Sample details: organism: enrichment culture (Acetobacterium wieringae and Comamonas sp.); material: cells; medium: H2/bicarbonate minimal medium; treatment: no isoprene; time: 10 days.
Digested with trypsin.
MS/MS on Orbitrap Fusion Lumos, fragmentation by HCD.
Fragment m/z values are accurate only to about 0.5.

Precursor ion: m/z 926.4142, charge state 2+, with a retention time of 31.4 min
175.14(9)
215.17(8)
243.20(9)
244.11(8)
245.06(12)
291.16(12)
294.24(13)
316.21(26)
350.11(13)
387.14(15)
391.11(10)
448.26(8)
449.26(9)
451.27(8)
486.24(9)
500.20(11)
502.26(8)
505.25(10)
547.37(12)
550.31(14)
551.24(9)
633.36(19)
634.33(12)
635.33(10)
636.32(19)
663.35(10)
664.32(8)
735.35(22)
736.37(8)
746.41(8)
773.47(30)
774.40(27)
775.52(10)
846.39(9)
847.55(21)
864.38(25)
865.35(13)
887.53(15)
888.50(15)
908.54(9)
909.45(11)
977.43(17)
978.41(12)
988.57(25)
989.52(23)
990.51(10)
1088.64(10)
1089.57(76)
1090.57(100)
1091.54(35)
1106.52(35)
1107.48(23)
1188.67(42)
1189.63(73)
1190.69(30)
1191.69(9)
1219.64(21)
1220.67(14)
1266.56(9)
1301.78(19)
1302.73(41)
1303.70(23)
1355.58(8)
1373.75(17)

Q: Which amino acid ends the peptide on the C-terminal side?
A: Residue: lysine (K).

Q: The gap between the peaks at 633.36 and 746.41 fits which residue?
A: The observed gap, 113.05, agrees with the residue mass of leucine or isoleucine (L/I), 113.08.

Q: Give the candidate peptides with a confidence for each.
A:
1. LEDQM(+15.99)IEIEVDDDGSK [99%]

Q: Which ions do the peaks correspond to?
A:
m/z 215.17: a2
m/z 243.20: b2
m/z 291.16: y3
m/z 486.24: b4
m/z 633.36: b5
m/z 636.32: y6
m/z 735.35: y7
m/z 736.37: y7 isotope
m/z 746.41: b6
m/z 846.39: y8-H2O
m/z 864.38: y8
m/z 865.35: y8 isotope
m/z 977.43: y9
m/z 978.41: y9 isotope
m/z 988.57: b8
m/z 1089.57: a9 or y10-NH3
m/z 1106.52: y10
m/z 1107.48: y10 isotope
m/z 1188.67: a10
m/z 1219.64: y11
m/z 1220.67: y11 isotope

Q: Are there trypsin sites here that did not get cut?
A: None were missed.

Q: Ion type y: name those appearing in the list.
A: y3, y6, y7, y8, y9, y10 and y11.

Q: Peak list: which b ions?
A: b2, b4, b5, b6 and b8.

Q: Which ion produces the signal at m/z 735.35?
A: The m/z 735.35 peak is y7, meaning the last 7 residues (VDDDGSK), charge 1+.